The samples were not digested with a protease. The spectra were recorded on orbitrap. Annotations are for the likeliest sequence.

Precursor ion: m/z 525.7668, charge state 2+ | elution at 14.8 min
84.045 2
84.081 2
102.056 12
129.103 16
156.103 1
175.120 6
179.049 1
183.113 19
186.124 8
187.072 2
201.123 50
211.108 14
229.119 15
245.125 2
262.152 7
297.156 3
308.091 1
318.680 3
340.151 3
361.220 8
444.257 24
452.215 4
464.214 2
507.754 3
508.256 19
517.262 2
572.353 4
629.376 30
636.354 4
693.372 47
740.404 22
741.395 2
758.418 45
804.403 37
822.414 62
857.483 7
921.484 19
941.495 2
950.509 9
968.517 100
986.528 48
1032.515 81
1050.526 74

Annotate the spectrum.
175.120 y1 +R, 262.152 y2 +S, 361.220 y3 +V, 508.256 y4 +M(+15.99), 636.354 y5 +K, 318.680 y5++, 693.372 y6 +G, 822.414 y7 +E, 921.484 y8 +V, 229.119 b2 +EV, 245.125 y2-NH3, 444.257 y4-CH4SO, 572.353 y5-CH4SO, 629.376 y6-CH4SO, 758.418 y7-CH4SO, 804.403 y7-H2O, 857.483 y8-CH4SO, 211.108 b2-H2O, 340.151 b3-H2O, 102.056 a1, 201.123 a2, 1050.526 parent, 84.045 E-H2O immonium, 84.081 K-NH3 immonium

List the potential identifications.
EVEGKM(+15.99)VSR
Estimated confidence: 0.99
Lower-ranked matches: n/a

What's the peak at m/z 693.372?
Ion: y6. m/z: 693.372. Corresponds to the last 6 residues (GKMVSR), charge 1+.